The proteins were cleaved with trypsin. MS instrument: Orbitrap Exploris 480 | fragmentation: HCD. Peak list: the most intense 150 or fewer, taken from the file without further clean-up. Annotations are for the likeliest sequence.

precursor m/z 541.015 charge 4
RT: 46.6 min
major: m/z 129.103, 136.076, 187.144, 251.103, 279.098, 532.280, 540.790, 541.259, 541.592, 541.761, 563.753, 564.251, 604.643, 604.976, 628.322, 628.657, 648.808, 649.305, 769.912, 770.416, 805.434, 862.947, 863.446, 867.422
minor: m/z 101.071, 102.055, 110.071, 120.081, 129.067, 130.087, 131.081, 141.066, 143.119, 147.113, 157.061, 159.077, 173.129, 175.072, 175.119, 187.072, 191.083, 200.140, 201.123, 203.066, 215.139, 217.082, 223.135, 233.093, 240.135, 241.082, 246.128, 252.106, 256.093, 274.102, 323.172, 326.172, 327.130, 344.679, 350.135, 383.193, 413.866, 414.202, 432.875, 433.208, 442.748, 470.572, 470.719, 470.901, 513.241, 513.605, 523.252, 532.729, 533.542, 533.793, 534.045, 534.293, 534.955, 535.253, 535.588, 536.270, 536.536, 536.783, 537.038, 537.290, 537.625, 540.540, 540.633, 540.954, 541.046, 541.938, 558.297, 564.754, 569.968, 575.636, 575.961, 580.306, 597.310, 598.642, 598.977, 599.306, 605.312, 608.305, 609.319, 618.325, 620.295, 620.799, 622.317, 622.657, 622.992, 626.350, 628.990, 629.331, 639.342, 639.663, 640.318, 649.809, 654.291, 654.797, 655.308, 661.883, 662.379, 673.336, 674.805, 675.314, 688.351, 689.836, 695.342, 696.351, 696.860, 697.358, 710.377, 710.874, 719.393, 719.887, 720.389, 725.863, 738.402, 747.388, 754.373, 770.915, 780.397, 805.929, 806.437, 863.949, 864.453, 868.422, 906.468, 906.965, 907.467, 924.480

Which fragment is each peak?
[(147.113, "y1 +K"), (580.306, "y5"), (695.342, "y6 +D"), (924.480, "y8 +TK"), (626.350, "y11++ +AKK"), (661.883, "y12++ +A"), (719.393, "y13++ +D"), (769.912, "y14++ +T"), (513.605, "y14+++"), (805.434, "y15++ +A"), (537.290, "y15+++"), (862.947, "y16++ +D"), (575.636, "y16+++"), (906.468, "y17++ +S"), (604.643, "y17+++"), (628.322, "y18+++ +A"), (279.098, "b2 +DY"), (350.135, "b3 +A"), (129.103, "y1-H2O"), (130.087, "y1-NH3"), (710.377, "y13-H2O++"), (710.874, "y13-NH3++"), (251.103, "a2"), (256.093, "int. ASD-H2O"), (274.102, "int. ASD"), (101.071, "immonium Q"), (136.076, "immonium Y"), (252.106, "a2 M+1"), (537.625, "y15+++ M+1"), (604.976, "y17+++ M+1"), (605.312, "y17+++ M+2"), (628.657, "y18+++ M+1"), (628.990, "y18+++ M+2"), (662.379, "y12++ M+1"), (770.416, "y14++ M+1"), (770.915, "y14++ M+2"), (805.929, "y15++ M+1"), (806.437, "y15++ M+2"), (863.446, "y16++ M+1"), (863.949, "y16++ M+2"), (864.453, "y16++ M+3"), (906.965, "y17++ M+1"), (907.467, "y17++ M+2")]

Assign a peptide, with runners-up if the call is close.
DYASDATDAAKKTKDYAAQK
Match confidence: very strong, 99%

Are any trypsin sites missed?
3, located after K11, K12 and K14.